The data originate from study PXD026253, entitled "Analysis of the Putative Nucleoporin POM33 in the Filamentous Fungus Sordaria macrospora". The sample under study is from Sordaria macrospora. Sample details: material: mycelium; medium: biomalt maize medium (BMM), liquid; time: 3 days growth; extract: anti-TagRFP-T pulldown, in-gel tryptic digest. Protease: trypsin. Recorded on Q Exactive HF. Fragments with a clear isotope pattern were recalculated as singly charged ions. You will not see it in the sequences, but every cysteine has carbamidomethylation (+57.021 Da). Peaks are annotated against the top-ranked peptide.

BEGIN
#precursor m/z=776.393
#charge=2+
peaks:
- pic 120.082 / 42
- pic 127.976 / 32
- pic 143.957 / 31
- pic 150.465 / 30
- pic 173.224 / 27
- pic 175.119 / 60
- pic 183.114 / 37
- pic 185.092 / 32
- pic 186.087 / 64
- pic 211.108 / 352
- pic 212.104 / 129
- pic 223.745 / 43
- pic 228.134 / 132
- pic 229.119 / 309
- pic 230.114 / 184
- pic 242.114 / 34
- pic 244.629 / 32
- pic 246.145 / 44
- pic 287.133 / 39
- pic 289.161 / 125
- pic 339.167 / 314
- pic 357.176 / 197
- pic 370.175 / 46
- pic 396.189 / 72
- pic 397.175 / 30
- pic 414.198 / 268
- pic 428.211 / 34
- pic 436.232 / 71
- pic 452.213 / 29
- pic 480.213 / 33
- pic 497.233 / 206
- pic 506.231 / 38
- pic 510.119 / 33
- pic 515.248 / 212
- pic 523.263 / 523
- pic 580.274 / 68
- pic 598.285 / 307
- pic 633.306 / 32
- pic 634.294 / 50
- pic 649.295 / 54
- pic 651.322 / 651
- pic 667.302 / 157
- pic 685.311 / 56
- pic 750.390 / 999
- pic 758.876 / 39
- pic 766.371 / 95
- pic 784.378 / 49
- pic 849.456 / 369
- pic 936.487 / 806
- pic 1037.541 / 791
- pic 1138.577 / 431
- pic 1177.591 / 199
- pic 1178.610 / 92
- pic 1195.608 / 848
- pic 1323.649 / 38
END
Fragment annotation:
175.12  y1
289.16  y2
436.23  y3
523.26  y4
651.32  y5
750.39  y6
849.46  y7
936.49  y8
1037.54  y9
1138.58  y10
1195.61  y11
229.12  b2
357.18  b3
414.20  b4
515.25  b5
506.23  y4-17
633.31  y5-18
634.29  y5-17
1177.59  y11-18
211.11  b2-18
339.17  b3-18
396.19  b4-18
397.18  b4-17
497.23  b5-18
598.29  b6-18
685.31  b7-18
784.38  b8-18
186.09  internal QG
212.10  internal TQ-18
228.13  internal VQ
230.11  internal TQ
287.13  internal TQG
120.08  imm F
Shortlist: {"[Formyl]-VTQGTTSVVQSFNR": 0.85}
PTMs: formylation on the N-terminus; Theoretical neutral mass: 1550.7689 Da; Explained intensity: 89%; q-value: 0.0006; Observed mass: 1550.771 Da